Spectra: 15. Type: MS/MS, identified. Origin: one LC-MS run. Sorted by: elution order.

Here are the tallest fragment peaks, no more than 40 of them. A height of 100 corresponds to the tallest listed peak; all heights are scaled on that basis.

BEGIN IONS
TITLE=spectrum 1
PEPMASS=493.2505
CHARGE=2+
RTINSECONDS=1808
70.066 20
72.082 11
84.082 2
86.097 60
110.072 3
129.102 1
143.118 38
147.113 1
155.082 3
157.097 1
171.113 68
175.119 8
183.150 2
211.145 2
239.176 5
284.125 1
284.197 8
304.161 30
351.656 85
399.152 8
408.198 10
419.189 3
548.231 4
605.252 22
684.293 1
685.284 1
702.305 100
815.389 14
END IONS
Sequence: AVLPGEDER, very strong, 99%
Formula: C41H68N12O16
Bonds covered: 7 of 8
Assigned peaks: y6 = 702.305 | y6²⁺ = 351.656 | b2 = 171.113 | imm L/I = 86.097 | a2 = 143.118 | y2 = 304.161 | y5 = 605.252 | imm P = 70.066 | y7 = 815.389 | imm V = 72.082 | y7²⁺ = 408.198 | y1 = 175.119 | int(PGED) = 399.152 | b3 = 284.197 | y4 = 548.231 | int(PG) = 155.082 | y3 = 419.189 | int(LP-CO) = 183.150 | int(LP) = 211.145 | int(PGE) = 284.125 | y6-NH3 = 685.284 | y6-H2O = 684.293

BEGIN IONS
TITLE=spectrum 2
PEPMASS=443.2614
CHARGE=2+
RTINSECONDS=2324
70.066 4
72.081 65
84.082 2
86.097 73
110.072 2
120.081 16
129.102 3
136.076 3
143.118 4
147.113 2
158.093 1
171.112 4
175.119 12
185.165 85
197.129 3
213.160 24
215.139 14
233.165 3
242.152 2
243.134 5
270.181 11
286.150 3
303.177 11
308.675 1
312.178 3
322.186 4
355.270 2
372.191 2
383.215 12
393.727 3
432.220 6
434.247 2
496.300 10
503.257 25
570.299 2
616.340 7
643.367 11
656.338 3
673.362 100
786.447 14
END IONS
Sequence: VLGLAEQR, very strong, 99%
Formula: C38H68N12O12
Bonds covered: 7 of 7
Assigned peaks: y6 = 673.362 | a2 = 185.165 | imm L/I = 86.097 | imm V = 72.081 | y4 = 503.257 | b2 = 213.160 | y7 = 786.447 | y1 = 175.119 | y2 = 303.177 | b3 = 270.181 | y5 = 616.340 | y3 = 432.220 | int(LG) = 171.112 | int(LG-CO) = 143.118 | y2-NH3 = 286.150 | y6-NH3 = 656.338 | y7²⁺ = 393.727 | int(GLA) = 242.152 | y1-NH3 = 158.093 | y5²⁺ = 308.675

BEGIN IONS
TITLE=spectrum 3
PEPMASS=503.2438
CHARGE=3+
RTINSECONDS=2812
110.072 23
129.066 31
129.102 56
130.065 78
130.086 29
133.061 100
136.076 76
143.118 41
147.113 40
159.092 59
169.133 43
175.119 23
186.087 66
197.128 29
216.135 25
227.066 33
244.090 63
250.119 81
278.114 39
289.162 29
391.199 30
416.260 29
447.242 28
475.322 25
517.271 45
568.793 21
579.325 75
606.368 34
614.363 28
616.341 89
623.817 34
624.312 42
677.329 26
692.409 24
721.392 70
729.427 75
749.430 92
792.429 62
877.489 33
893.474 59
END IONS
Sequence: DQQGWTADMSKIK, very strong, 99%
Formula: C64H102N18O22S
Bonds covered: 8 of 12
Assigned peaks: y6 = 721.392 | b2 = 244.090 | y7 = 792.429 | y8 = 893.474 | imm W = 159.092 | y1-H2O = 129.102 | y11-NH3²⁺ = 624.312 | y1 = 147.113 | y11-H2O²⁺ = 623.817 | y5 = 606.368 | b2-NH3 = 227.066 | y1-NH3 = 130.086 | y8²⁺ = 447.242 | y4 = 475.322 | y10²⁺ = 568.793

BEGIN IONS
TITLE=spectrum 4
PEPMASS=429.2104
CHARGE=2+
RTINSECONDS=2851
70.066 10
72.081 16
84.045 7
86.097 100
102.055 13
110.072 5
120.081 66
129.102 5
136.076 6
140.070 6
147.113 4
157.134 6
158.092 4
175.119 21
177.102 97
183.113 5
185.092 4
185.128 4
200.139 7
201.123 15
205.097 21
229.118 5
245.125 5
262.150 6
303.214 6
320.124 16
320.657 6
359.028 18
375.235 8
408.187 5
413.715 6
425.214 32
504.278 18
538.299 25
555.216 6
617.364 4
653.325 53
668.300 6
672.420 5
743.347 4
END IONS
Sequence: GFDIYSR, very strong, 99%
Formula: C39H56N10O12
Bonds covered: 5 of 6
Assigned peaks: imm L/I = 86.097 | a2 = 177.102 | imm F = 120.081 | y5 = 653.325 | y3 = 425.214 | y4 = 538.299 | y1 = 175.119 | b2 = 205.097 | b3 = 320.124 | int(DI-CO) = 201.123 | y2 = 262.150 | imm Y = 136.076 | y2-NH3 = 245.125 | int(DI) = 229.118 | y3-NH3 = 408.187 | y1-NH3 = 158.092
Another precursor seems to contribute: SQHSDILESIR [z=3] - y3 = 375.235 | y4 = 504.278 | b5 = 555.216 | y5 = 617.364 | b6 = 668.300

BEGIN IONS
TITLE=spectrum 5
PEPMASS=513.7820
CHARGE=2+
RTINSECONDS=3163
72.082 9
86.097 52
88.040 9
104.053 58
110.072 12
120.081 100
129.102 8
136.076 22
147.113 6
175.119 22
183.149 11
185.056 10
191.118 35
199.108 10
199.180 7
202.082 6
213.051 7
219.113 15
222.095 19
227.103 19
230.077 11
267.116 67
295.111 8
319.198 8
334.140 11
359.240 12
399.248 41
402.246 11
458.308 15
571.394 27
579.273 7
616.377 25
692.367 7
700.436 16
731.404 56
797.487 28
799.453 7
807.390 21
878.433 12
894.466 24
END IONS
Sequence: DNPELVLAR, very strong, 99%
Formula: C44H75N13O15
Bonds covered: 6 of 8
Assigned peaks: imm L/I = 86.097 | y7²⁺ = 399.248 | y7 = 797.487 | y5 = 571.394 | y1 = 175.119 | y6 = 700.436 | y4 = 458.308 | y3 = 359.240 | b2 = 230.077 | imm V = 72.082 | a1 = 88.040 | b2-NH3 = 213.051 | a2 = 202.082
Another precursor seems to contribute: MYDTLLNR [z=2] - b2 = 295.111 | y3 = 402.246 | y5 = 616.377 | y6 = 731.404 | y7 = 894.466

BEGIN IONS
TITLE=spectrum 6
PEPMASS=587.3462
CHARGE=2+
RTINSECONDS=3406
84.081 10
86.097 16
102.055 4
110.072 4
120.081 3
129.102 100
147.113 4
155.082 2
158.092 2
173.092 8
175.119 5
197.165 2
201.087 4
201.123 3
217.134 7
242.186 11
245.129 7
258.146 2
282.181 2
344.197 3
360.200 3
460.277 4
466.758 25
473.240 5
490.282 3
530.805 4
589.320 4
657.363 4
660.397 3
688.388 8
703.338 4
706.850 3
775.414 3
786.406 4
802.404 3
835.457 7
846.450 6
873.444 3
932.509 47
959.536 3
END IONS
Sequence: LKPFVELAEK, very strong, 99%
Formula: C56H92N12O15
Bonds covered: 7 of 9
Assigned peaks: y1-H2O = 129.102 | y8 = 932.509 | y8²⁺ = 466.758 | imm L/I = 86.097 | b2 = 242.186 | imm K-NH3 = 84.081 | y6 = 688.388 | y7 = 835.457 | int(PFVE) = 473.240 | y5 = 589.320 | y4 = 460.277 | y1 = 147.113 | int(PFVELA) = 657.363 | y9²⁺ = 530.805 | imm E = 102.055 | int(PFV) = 344.197 | imm F = 120.081 | y2-H2O = 258.146

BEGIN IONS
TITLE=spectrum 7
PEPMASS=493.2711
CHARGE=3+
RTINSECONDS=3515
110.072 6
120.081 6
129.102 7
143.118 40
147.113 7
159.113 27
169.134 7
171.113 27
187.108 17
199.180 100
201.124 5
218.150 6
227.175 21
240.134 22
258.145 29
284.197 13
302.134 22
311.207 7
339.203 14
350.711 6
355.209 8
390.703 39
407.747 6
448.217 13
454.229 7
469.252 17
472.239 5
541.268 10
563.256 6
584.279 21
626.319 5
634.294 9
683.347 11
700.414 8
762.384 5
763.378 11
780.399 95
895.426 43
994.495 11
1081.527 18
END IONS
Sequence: IIGLSVDPVDNHAK, very strong, 99%
Formula: C65H108N18O21
Bonds covered: 12 of 13
Assigned peaks: a2 = 199.180 | y7 = 780.399 | y8 = 895.426 | int(IG-CO) = 143.118 | y7²⁺ = 390.703 | int(GLS) = 258.145 | int(SV-CO) = 159.113 | int(IG) = 171.113 | int(SVD) = 302.134 | int(GLS-H2O) = 240.134 | b2 = 227.175 | y5 = 584.279 | y10 = 1081.527 | int(SV) = 187.108 | y4 = 469.252 | b3 = 284.197 | y8²⁺ = 448.217 | y6 = 683.347 | y7-NH3 = 763.378 | y9 = 994.495 | y10²⁺ = 541.268 | int(PVDNHA) = 634.294 | y3 = 355.209 | y1-H2O = 129.102 | y1 = 147.113 | int(PVDNH) = 563.256 | y2 = 218.150 | imm H = 110.072 | y2-NH3 = 201.124 | y7-H2O = 762.384 | y12²⁺ = 626.319

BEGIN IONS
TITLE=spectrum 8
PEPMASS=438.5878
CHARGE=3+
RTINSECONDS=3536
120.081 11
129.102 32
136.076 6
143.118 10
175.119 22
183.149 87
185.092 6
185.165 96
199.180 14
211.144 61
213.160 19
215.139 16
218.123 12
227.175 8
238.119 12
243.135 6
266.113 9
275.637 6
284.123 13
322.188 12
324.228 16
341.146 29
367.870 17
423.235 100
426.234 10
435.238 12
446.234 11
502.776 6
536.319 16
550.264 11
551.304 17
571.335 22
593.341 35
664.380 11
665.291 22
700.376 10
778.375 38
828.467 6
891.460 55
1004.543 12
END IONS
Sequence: VIPIIIDDC[Carbamidomethyl]KK, very strong, 99%
Formula: C59H104N14O17S
Bonds covered: 7 of 10
Assigned peaks: a2 = 185.165 | y7 = 891.460 | y6 = 778.375 | y1-H2O = 129.102 | y5 = 665.291 | b2 = 213.160 | y9²⁺ = 551.304 | y9³⁺ = 367.870 | int(IPI) = 324.228 | y8 = 1004.543 | y3 = 435.238 | y3²⁺ = 218.123 | y4 = 550.264 | y7²⁺ = 446.234 | y8²⁺ = 502.776 | y4²⁺ = 275.637

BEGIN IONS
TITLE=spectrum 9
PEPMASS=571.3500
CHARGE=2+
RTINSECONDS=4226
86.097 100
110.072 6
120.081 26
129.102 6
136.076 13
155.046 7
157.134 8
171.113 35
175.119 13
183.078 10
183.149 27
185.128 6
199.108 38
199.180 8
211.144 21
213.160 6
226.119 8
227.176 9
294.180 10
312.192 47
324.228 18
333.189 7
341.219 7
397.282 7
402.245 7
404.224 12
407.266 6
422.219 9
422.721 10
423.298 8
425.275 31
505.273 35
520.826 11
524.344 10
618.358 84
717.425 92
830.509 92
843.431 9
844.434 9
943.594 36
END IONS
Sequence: TPILVLTASAR, very strong, 99%
Formula: C51H92N14O15
Bonds covered: 9 of 10
Assigned peaks: imm L/I = 86.097 | y7 = 717.425 | y8 = 830.509 | y6 = 618.358 | b3 = 312.192 | b2 = 199.108 | y9 = 943.594 | y5 = 505.273 | a2 = 171.113 | b4 = 425.275 | int(PI-CO) = 183.149 | int(PI) = 211.144 | int(PIL) = 324.228 | y1 = 175.119 | y4 = 404.224 | y10²⁺ = 520.826 | b5 = 524.344 | b3-H2O = 294.180 | int(IL) = 227.176 | int(PILV) = 423.298 | int(IL-CO) = 199.180 | y3 = 333.189 | a4 = 397.282 | b4-H2O = 407.266 | int(LV) = 213.160

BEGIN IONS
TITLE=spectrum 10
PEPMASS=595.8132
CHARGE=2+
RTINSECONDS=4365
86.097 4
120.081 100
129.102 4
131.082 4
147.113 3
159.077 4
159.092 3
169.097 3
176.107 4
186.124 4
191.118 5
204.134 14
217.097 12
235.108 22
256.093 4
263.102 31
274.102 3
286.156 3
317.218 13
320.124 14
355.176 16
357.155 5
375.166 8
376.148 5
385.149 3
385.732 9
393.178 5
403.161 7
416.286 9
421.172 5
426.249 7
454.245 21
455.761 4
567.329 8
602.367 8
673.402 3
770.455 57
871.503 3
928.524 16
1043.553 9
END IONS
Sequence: FDGTPAWVIGK, very strong, 99%
Formula: C57H83N13O15
Bonds covered: 10 of 10
Assigned peaks: imm F = 120.081 | y7 = 770.455 | b2 = 263.102 | a2 = 235.108 | int(PAWV) = 454.245 | y9 = 928.524 | int(PAW) = 355.176 | b3 = 320.124 | y2 = 204.134 | y3 = 317.218 | y7²⁺ = 385.732 | y4 = 416.286 | y10 = 1043.553 | int(PAWVI) = 567.329 | y5 = 602.367 | b4-H2O = 403.161 | b4 = 421.172 | a4 = 393.178 | int(DGT-H2O) = 256.093 | int(GT-CO) = 131.082 | y1-H2O = 129.102 | int(GT) = 159.077 | y2-H2O = 186.124 | imm L/I = 86.097 | y9-H2O²⁺ = 455.761 | y6 = 673.402 | int(PA) = 169.097 | y8 = 871.503 | y1 = 147.113 | imm W = 159.092 | int(DGT) = 274.102 | int(WV) = 286.156

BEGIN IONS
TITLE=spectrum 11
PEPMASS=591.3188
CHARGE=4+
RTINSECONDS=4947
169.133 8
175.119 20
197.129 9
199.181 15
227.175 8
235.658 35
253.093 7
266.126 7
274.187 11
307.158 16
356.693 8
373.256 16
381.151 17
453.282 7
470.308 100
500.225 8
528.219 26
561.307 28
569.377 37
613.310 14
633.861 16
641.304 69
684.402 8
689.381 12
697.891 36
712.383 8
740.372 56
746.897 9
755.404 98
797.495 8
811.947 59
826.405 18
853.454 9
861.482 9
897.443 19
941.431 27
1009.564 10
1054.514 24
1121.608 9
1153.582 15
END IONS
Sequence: AGHDFLVLDQTRPDIDVPVVR, very strong, 99%
Formula: C105H168N30O32
Bonds covered: 16 of 20
Assigned peaks: y4 = 470.308 | y13²⁺ = 755.404 | b6 = 641.304 | y14²⁺ = 811.947 | b7 = 740.372 | y5 = 569.377 | y12²⁺ = 697.891 | y4²⁺ = 235.658 | b5 = 528.219 | y1 = 175.119 | b16²⁺ = 897.443 | b4 = 381.151 | y11²⁺ = 633.861 | y3 = 373.256 | a6 = 613.310 | y12-NH3²⁺ = 689.381 | y2 = 274.187 | y9 = 1009.564 | y15²⁺ = 861.482 | y13-NH3²⁺ = 746.897 | int(VP) = 197.129 | b8 = 853.454 | int(VP-CO) = 169.133 | y6 = 684.402 | a5 = 500.225 | a7 = 712.383 | y7 = 797.495 | b3 = 266.126 | int(HD) = 253.093 | y4-NH3 = 453.282

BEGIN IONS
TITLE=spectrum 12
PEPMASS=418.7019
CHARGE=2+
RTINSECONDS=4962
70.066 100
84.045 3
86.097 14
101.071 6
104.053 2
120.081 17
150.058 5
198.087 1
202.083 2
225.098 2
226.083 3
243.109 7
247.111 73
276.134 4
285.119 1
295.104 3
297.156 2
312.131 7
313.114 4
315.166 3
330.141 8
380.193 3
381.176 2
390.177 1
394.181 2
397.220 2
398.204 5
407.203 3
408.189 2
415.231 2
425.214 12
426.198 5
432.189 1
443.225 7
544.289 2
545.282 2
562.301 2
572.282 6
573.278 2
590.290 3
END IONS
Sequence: QNSLFPM, very strong, 99%
Formula: C37H57N9O11S
Bonds covered: 5 of 6
Assigned peaks: imm P = 70.066 | y2 = 247.111 | imm F = 120.081 | imm L/I = 86.097 | b4-H2O = 425.214 | b3 = 330.141 | b2 = 243.109 | b4 = 443.225 | b3-H2O = 312.131 | b5-H2O = 572.282 | a1 = 101.071 | y1 = 150.058 | b4-NH3 = 426.198 | b3-NH3 = 313.114 | b5 = 590.290 | int(NSL) = 315.166 | imm Q-NH3 = 84.045 | b2-NH3 = 226.083 | imm M = 104.053 | b2-H2O = 225.098 | a5 = 562.301 | int(NSL-H2O) = 297.156 | int(NS) = 202.083 | y3 = 394.181 | a4 = 415.231

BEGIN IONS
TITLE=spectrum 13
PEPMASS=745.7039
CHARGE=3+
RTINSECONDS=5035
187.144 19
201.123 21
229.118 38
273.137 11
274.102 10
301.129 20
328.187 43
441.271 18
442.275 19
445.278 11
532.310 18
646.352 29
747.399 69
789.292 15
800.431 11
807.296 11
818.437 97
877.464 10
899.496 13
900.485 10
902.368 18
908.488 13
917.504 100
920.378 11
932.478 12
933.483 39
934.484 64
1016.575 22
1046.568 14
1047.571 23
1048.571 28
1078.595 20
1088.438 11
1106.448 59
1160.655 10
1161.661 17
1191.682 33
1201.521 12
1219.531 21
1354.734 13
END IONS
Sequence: SGETEDSTIADLVVATNSGQIK, very strong, 99%
Formula: C92H155N25O39
Bonds covered: 11 of 21
Assigned peaks: y9 = 917.504 | y8 = 818.437 | y7 = 747.399 | b11 = 1106.448 | int(DLV) = 328.187 | int(DL) = 229.118 | y6 = 646.352 | y10 = 1016.575 | b12 = 1219.531 | int(DL-CO) = 201.123 | b9-H2O = 902.368 | y5 = 532.310 | b8-H2O = 789.292 | y9-H2O = 899.496 | b12-H2O = 1201.521 | b9 = 920.378 | b11-H2O = 1088.438 | y4 = 445.278 | b8 = 807.296 | y8-H2O = 800.431 | y9-NH3 = 900.485 | b3 = 274.102

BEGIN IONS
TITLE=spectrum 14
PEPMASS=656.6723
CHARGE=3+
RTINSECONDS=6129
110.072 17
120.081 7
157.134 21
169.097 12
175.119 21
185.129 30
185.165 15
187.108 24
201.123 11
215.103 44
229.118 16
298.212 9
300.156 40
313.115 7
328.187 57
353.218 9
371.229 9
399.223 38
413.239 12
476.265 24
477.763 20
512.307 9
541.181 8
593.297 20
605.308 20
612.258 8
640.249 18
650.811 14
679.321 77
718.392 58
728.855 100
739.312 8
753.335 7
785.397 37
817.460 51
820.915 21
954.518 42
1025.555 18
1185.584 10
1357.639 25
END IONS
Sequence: VDLAIVGDC[Carbamidomethyl]AHVLEAMVR, very strong, 99%
Formula: C84H142N24O26S2
Bonds covered: 14 of 17
Assigned peaks: y13²⁺ = 728.855 | y12²⁺ = 679.321 | y6 = 718.392 | b3 = 328.187 | y7 = 817.460 | b2 = 215.103 | y8 = 954.518 | int(DLA) = 300.156 | b4 = 399.223 | y14²⁺ = 785.397 | int(LA) = 185.129 | y12 = 1357.639 | a2 = 187.108 | y4 = 476.265 | int(LA-CO) = 157.134 | y1 = 175.119 | y15²⁺ = 820.915 | y8²⁺ = 477.763 | y10²⁺ = 593.297 | y5 = 605.308 | y9 = 1025.555 | imm H = 110.072 | int(DL) = 229.118 | y11²⁺ = 650.811 | int(DLAI) = 413.239 | int(DL-CO) = 201.123 | y10 = 1185.584 | a4 = 371.229 | int(LAI) = 298.212 | b5 = 512.307

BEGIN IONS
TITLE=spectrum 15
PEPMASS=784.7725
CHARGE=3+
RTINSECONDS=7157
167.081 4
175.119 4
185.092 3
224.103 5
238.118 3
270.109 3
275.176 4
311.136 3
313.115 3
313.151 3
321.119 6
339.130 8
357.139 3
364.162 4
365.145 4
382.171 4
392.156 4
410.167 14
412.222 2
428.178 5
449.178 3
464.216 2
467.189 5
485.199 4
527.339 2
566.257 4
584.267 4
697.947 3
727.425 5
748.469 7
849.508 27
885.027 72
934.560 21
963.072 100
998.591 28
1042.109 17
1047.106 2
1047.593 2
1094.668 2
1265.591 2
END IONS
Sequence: DGPSAGVAMATAIVSIITGIPVRR, strong, 90%
Formula: C102H178N30O31S
Bonds covered: 11 of 23
Assigned peaks: y19²⁺ = 963.072 | y17²⁺ = 885.027 | y20²⁺ = 998.591 | y16²⁺ = 849.508 | y18²⁺ = 934.560 | y21²⁺ = 1042.109 | b5-H2O = 410.167 | b4-H2O = 339.130 | y14²⁺ = 748.469 | y22³⁺ = 727.425 | b6-H2O = 467.189 | b5 = 428.178 | b6 = 485.199 | int(PS-H2O) = 167.081 | b7 = 584.267 | y1 = 175.119 | b7-H2O = 566.257 | int(GPSA) = 313.151 | int(PS) = 185.092 | b3 = 270.109 | y13²⁺ = 697.947 | b4 = 357.139 | y10-NH3 = 1094.668 | int(PSAGV) = 412.222 | y4 = 527.339

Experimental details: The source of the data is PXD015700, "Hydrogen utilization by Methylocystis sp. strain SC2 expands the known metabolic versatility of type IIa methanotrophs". Sample from Methylocystis hydrogenophila. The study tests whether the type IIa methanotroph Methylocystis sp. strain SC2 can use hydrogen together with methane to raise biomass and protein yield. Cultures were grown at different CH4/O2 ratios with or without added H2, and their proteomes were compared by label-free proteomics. Sample conditions: strain: SC2; material: cells. Digestion was done with trypsin. Data acquired on Q Exactive.